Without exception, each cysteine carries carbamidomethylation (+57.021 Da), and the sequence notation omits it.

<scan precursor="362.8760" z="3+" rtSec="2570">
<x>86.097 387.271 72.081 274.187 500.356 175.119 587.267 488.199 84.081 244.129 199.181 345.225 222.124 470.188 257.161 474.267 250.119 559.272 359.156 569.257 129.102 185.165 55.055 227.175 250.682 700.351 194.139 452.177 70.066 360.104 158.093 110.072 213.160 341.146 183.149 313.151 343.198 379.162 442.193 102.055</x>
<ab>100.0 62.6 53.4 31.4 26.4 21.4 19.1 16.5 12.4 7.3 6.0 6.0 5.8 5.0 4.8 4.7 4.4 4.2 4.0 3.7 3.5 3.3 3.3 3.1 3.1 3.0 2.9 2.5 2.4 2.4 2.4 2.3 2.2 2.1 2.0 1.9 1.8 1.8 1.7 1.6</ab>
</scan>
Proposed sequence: KDDEVLIVR (prob. 0.99)
Modified residues: none | Calculated mass: 1085.6081 Da | Error: -1.7 ppm | Bonds covered: 7 of 8 | From protein: Large subunit ribosomal protein L24 (CNAG_04021, J9VPA5) | Order not fixed by the main ion series: K1-D2
Assigned peaks: 72.081 = V immonium; 84.081 = K-NH3 immonium; 86.097 = L/I immonium; 102.055 = E immonium; 158.093 = y1-NH3+; 175.119 = y1+; 185.165 = int(VL-CO); 194.139 = y3++; 199.181 = int(LI-CO); 213.160 = int(VL); 227.175 = int(LI); 244.129 = b2+; 250.682 = y4++; 257.161 = y2-NH3+; 274.187 = y2+; 341.146 = b3-H2O+; 359.156 = b3+; 360.104 = int(DDE); 387.271 = y3+; 470.188 = b4-H2O+; 488.199 = b4+; 500.356 = y4+; 559.272 = a5+; 569.257 = b5-H2O+; 587.267 = b5+; 700.351 = b6+

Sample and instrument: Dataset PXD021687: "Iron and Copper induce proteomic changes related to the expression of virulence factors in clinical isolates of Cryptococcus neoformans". Sample species: Cryptococcus neoformans VNI. Conditions of this sample: strain: clinical isolate 2807 (VNI); material: cytoplasmic protein extract of yeast cells; medium: minimal medium. The protease here was trypsin. Note that the instrument was Q Exactive HF.